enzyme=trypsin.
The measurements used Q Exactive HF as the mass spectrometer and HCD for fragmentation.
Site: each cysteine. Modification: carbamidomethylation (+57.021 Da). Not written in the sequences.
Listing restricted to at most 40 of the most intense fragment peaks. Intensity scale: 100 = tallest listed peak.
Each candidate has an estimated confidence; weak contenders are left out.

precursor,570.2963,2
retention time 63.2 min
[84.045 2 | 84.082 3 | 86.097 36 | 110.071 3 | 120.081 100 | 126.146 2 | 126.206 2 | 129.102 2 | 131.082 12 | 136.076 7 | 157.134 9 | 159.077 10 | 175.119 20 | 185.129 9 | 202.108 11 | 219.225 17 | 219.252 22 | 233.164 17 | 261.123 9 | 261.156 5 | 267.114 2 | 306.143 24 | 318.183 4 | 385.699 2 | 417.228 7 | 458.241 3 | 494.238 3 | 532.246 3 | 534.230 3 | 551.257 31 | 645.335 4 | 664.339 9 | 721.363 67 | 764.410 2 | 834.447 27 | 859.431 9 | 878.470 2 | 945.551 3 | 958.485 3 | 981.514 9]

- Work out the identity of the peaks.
  Imm-L/I = 86.097, Imm-F = 120.081, a2 = 131.082, b2 = 159.077, y1 = 175.119, b3 = 306.143, internal-FLG = 318.183, b5-H2O = 458.241, y4 = 494.238, y5-NH3 = 534.230, y5 = 551.257, y6 = 664.339, y7 = 721.363, y8 = 834.447, y9 = 981.514

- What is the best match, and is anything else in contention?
  SAFLGLGFGDR
Conf.: 0.99

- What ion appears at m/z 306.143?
  m/z 306.143: b3, the first 3 residues (SAF), charge 1+.